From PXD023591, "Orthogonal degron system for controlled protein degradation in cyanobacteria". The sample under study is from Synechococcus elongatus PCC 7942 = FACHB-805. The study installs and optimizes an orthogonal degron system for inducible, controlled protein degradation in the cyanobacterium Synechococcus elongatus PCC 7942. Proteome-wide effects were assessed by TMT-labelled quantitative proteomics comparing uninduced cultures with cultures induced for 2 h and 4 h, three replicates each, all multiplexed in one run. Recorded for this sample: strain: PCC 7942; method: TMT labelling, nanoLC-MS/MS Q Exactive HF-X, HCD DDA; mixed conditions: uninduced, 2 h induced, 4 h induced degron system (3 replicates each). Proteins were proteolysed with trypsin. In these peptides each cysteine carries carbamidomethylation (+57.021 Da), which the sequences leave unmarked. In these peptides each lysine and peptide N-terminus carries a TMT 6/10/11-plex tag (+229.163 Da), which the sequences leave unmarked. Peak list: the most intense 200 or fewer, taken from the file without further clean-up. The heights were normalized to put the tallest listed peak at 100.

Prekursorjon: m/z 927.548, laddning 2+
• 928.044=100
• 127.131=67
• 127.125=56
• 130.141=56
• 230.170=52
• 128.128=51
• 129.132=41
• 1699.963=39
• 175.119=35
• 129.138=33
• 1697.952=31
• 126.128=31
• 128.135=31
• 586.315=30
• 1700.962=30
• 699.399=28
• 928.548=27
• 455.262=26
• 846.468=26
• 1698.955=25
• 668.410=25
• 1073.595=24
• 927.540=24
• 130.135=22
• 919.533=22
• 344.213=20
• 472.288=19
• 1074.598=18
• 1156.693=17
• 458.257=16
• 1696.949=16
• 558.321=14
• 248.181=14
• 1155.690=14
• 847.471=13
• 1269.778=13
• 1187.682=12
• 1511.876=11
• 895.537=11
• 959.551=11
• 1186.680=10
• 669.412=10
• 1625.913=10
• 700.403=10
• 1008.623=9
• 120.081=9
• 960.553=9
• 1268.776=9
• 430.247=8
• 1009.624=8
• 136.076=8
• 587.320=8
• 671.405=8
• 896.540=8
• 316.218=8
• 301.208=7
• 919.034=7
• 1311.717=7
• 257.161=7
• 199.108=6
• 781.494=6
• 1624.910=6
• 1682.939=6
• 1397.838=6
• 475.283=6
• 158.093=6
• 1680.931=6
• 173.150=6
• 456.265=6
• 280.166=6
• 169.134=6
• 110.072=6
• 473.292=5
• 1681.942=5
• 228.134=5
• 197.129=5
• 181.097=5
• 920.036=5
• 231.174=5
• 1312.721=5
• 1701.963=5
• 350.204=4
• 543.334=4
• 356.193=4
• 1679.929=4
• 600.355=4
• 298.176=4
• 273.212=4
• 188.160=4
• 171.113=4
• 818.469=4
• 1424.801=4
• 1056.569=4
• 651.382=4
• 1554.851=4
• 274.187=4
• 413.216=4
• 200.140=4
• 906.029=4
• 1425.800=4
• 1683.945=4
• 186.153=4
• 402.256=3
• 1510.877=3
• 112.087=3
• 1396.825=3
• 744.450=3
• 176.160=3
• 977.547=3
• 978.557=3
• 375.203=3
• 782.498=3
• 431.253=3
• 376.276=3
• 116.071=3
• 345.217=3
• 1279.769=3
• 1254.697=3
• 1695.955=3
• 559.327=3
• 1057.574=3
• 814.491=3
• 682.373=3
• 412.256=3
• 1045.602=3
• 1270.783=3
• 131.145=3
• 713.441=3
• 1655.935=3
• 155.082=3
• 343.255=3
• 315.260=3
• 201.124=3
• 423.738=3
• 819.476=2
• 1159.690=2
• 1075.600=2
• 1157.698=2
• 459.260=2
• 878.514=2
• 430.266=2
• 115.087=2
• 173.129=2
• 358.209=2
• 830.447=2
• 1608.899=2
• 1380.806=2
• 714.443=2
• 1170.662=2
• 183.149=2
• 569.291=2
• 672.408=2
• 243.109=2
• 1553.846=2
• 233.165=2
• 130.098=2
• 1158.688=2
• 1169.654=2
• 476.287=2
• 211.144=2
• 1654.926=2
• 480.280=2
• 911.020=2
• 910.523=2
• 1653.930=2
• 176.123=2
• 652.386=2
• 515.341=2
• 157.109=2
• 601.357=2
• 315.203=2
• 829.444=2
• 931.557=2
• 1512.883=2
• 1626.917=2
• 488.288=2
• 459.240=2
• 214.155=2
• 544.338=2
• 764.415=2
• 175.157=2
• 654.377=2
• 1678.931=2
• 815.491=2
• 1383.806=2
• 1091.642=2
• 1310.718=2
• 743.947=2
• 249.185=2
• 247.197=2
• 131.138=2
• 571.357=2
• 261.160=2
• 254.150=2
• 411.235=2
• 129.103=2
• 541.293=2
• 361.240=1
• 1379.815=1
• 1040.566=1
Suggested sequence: NNQLFINIPVPTVR
Confidence: 99%
Runners-up: -
Modified residues: only the fixed ones
Elemental formula: C82[13C]4H141N22[15N]O22
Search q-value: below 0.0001
Species: Synechococcus elongatus
Measured neutral mass: 1853.081 Da
Order not shown by the fragments: P11-T12
Interpreted peaks:
imm(R-NH3)	112.087
imm(F)	120.081
reporter ion	126.128
reporter ion	127.125
reporter ion	127.131
reporter ion	128.128
reporter ion	128.135
reporter ion	129.132
reporter ion	129.138
reporter ion	130.135
reporter ion	130.141
reporter ion	131.138
reporter ion	131.145
y1-H2O	157.109
y1-NH3	158.093
int. PV-CO	169.134
int. PT-CO	171.113
int. TV-CO	173.129
y1	175.119
y1 M+1	176.123
int. PT-H2O	181.097
int. IP-CO	183.149
int. PV	197.129
int. PT	199.108
int. IN-CO	200.140
int. TV	201.124
int. IP	211.144
int. IN	228.134
cleaved tag	230.170
cleaved tag M+1	231.174
int. LF-CO	233.165
int. NQ	243.109
y2-NH3	257.161
int. LF	261.160
y2	274.187
int. VPT-H2O	280.166
int. VPT	298.176
a1	316.218
b1	344.213
b1 M+1	345.217
int. NQL	356.193
y3-NH3	358.209
int. FIN	375.203
a2	430.266
y4-NH3	455.262
y4-NH3 M+1	456.265
b2	458.257
b2 M+1	459.260
y4	472.288
y4 M+1	473.292
int. LFIN	488.288
a3	558.321
a3 M+1	559.327
b3-NH3	569.291
y5	571.357
b3	586.315
b3 M+1	587.320
y6-NH3	651.382
y6-NH3 M+1	652.386
y6	668.410
y6 M+1	669.412
a4	671.405
a4 M+1	672.408
b4-NH3	682.373
b4	699.399
b4 M+1	700.403
y7	781.494
y7 M+1	782.498
a5	818.469
a5 M+1	819.476
b5-NH3	829.444
b5	846.468
b5 M+1	847.471
y8-NH3	878.514
y8	895.537
y8 M+1	896.540
parent-NH3++	919.034
parent++	927.540
a6	931.557
b6	959.551
b6 M+1	960.553
y9	1008.623
y9 M+1	1009.624
a7	1045.602
b7-NH3	1056.569
b7-NH3 M+1	1057.574
b7	1073.595
b7 M+1	1074.598
b7 M+2	1075.600
y10	1155.690
y10 M+1	1156.693
y10 M+2	1157.698
a8	1158.688
a8 M+1	1159.690
b8-NH3	1169.654
b8-NH3 M+1	1170.662
b8	1186.680
b8 M+1	1187.682
y11	1268.776
y11 M+1	1269.778
y11 M+2	1270.783
y12-NH3	1379.815
y12	1396.825
y13	1510.877
Likely co-fragmented peptide: AEIGLTYIYGIGPTR/2 at m/z 927.02, with b3 543.334, b4 600.355, b5 713.441, b6 814.491, b7 977.547, b10 1310.718, b14 1678.931